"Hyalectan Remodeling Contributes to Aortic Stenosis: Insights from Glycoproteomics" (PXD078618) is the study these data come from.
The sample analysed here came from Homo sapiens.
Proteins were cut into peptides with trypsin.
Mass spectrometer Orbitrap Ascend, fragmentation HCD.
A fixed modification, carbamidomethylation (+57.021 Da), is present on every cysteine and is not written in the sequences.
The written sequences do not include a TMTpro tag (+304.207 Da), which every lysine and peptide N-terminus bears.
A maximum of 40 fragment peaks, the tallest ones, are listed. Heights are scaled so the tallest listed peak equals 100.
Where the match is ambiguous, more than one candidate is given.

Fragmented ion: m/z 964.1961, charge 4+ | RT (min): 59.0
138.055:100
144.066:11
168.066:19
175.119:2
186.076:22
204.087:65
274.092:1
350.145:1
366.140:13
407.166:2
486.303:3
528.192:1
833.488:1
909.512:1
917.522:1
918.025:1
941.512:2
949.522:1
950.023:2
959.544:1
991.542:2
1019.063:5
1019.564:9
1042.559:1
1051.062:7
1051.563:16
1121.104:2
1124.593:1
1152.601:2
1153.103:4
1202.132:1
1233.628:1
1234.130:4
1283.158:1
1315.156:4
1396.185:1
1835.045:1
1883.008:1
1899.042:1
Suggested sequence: M(+15.99)IENGSLSFLPTLR with an N-glycan of about 1956 Da, composition not settled (strong, 90%)
Measured neutral mass: 3852.755 Da
Peaks accounted for: HexNAc fragment oxonium = 138.055, HexNAc fragment oxonium = 144.066, HexNAc-2H2O oxonium = 168.066, y1 = 175.119, HexNAc-H2O oxonium = 186.076, HexNAc oxonium = 204.087, HexHexNAc oxonium = 366.140, y4 = 486.303, Hex2HexNAc oxonium = 528.192, y7 = 833.488, Y0(2+) = 949.522, Y0(2+) M+1 = 950.023, Y1(2+) = 1051.062, Y1(2+) M+1 = 1051.563, a8 = 1124.593, b8 = 1152.601, Y3(2+) = 1233.628